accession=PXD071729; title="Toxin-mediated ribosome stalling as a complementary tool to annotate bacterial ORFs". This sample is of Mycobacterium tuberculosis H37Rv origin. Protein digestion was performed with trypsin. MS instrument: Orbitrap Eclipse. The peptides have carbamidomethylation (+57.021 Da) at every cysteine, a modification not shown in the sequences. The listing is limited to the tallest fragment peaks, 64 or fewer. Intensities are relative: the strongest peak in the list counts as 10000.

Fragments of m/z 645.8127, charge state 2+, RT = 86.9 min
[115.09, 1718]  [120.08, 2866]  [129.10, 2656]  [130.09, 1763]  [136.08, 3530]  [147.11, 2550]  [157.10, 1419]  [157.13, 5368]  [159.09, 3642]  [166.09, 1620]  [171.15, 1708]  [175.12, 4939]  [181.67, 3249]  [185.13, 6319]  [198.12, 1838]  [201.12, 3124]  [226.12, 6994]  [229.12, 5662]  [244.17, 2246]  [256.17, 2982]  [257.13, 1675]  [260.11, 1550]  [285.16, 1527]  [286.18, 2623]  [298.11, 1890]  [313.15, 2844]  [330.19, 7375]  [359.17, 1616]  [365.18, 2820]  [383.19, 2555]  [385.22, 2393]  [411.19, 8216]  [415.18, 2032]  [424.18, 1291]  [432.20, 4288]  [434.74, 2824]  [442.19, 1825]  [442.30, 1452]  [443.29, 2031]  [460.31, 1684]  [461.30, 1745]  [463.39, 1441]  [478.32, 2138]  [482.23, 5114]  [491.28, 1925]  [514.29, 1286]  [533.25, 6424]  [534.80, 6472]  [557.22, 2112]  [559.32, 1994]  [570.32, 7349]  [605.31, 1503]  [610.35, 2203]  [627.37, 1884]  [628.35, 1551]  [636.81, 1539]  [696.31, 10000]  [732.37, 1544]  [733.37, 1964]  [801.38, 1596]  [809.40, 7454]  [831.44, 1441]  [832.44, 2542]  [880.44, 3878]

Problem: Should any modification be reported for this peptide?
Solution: Yes, it bears cyclisation to pyroglutamate on the N-terminus.

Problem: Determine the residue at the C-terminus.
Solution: R, arginine.

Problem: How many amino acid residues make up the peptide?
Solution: The peptide is 11 residues long.

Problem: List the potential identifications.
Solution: (-17.03)-QGELALYTPCR (secure)

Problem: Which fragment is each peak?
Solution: 136.08 is Imm-Y; 175.12 is y1; 298.11 is b3; 383.19 is a4; 411.19 is b4; 415.18 is y3-NH3; 432.20 is y3; 482.23 is b5; 533.25 is y4; 636.81 is prec-H2O(2+); 696.31 is y5; 809.40 is y6; 880.44 is y7

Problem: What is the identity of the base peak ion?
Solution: m/z 696.31 is due to y5, that is, the last 5 residues (YTPCR), charge 1+.

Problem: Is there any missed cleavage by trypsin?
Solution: The peptide contains none.

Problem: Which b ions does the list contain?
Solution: b3, b4 and b5.

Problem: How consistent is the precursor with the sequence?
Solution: The computed m/z is 645.8110; the error is therefore +2.7 ppm.